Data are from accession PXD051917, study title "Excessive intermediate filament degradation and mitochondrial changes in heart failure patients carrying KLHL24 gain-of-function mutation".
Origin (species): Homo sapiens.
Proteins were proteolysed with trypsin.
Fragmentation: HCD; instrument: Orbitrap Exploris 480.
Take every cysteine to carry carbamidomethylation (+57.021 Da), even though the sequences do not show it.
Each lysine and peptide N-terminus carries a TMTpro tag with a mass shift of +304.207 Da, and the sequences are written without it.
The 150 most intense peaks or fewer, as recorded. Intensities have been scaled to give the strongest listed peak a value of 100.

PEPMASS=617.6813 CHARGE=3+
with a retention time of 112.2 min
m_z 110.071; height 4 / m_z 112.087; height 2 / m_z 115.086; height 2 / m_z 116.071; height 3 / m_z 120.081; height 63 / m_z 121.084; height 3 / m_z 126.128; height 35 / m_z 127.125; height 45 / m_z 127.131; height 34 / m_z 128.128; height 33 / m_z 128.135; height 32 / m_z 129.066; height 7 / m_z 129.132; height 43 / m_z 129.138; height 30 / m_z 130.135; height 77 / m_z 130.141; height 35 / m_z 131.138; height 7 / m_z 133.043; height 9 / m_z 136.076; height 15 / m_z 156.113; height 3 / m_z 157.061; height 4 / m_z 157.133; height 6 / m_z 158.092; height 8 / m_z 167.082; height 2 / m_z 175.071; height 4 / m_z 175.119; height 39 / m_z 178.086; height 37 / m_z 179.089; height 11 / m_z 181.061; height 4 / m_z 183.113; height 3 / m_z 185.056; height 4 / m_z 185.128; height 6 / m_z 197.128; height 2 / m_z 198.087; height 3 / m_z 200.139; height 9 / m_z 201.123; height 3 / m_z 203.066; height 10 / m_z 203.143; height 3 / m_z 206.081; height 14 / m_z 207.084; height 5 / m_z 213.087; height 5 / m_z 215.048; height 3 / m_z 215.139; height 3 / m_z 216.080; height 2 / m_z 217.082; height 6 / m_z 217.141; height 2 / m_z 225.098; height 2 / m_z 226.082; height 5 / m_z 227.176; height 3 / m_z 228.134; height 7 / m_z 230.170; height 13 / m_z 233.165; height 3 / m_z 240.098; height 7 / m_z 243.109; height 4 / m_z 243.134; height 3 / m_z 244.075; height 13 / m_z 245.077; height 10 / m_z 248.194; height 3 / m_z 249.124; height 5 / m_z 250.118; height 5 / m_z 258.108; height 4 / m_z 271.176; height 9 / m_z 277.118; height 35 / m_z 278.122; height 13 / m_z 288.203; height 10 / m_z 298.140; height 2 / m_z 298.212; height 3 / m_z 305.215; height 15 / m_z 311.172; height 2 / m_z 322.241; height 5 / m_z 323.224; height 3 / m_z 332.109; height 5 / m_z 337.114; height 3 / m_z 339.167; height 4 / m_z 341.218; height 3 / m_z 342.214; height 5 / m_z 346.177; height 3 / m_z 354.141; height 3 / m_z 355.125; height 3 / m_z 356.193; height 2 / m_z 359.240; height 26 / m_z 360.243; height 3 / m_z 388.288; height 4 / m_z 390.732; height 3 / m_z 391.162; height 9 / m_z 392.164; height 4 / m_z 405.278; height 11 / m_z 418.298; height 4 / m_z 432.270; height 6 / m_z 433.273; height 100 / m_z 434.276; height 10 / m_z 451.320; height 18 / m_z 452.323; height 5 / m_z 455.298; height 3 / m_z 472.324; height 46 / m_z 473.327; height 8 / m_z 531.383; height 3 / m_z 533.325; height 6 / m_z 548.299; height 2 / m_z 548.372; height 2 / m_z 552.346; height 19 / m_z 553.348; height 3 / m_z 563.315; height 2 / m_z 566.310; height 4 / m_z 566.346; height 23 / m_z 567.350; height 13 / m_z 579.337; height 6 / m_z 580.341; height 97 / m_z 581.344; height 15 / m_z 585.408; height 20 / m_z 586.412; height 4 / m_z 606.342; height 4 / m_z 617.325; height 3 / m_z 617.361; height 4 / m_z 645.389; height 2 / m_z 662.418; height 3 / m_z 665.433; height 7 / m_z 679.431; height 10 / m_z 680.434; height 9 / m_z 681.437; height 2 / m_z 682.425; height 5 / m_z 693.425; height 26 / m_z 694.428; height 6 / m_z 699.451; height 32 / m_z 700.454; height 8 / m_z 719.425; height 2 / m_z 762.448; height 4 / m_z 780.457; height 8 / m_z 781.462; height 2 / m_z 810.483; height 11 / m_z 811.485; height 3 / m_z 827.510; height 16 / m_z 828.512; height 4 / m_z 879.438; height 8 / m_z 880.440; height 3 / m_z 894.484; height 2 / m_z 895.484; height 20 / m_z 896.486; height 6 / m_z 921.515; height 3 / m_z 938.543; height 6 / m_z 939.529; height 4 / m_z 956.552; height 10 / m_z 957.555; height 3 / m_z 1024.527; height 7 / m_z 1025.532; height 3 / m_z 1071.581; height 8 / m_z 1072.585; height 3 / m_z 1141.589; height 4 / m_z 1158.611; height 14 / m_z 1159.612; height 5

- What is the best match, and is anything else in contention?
  QFLSDEQNILALR, confident

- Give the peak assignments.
  imm(R-NH3): 112.09
imm(F): 120.08
imm(F) isotope: 121.08
reporter ion: 126.13
reporter ion: 127.13
reporter ion: 127.13
reporter ion: 128.13
reporter ion: 128.14
reporter ion: 129.13
reporter ion: 129.14
reporter ion: 130.14
reporter ion: 130.14
reporter ion: 131.14
int LA-CO: 157.13
y1-NH3: 158.09
int SD-CO: 175.07
y1: 175.12
int LS-H2O: 183.11
int SD-H2O: 185.06
int LA: 185.13
int NI-CO: 200.14
int LS: 201.12
int SD: 203.07
int DE-CO: 217.08
int IL: 227.18
int NI: 228.13
int EQ-H2O: 240.10
int QN: 243.11
int DE: 245.08
int EQ: 258.11
y2-NH3: 271.18
y2: 288.20
int ILA: 298.21
tag ion: 305.22
int SDE: 332.11
int NIL: 341.22
y3-NH3: 342.21
int QNI: 356.19
y3: 359.24
y3 isotope: 360.24
a1: 405.28
b1: 433.27
b1 isotope: 434.28
y4-NH3: 455.30
y4: 472.32
y4 isotope: 473.33
a2: 552.35
a2 isotope: 553.35
b2-NH3: 563.32
b2: 580.34
b2 isotope: 581.34
y5: 585.41
y5 isotope: 586.41
a3: 665.43
y6-NH3: 682.43
b3: 693.43
b3 isotope: 694.43
y6: 699.45
y6 isotope: 700.45
b4-H2O: 762.45
b4: 780.46
b4 isotope: 781.46
y7-NH3: 810.48
y7-NH3 isotope: 811.49
y7: 827.51
y7 isotope: 828.51
b5: 895.48
b5 isotope: 896.49
y8-H2O: 938.54
y8-NH3: 939.53
y8: 956.55
y8 isotope: 957.56
b6: 1024.53
b6 isotope: 1025.53
y9: 1071.58
y9 isotope: 1072.59
y10-NH3: 1141.59
y10: 1158.61
y10 isotope: 1159.61

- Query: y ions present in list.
  y1, y2, y3, y4, y5, y6, y7, y8, y9 and y10.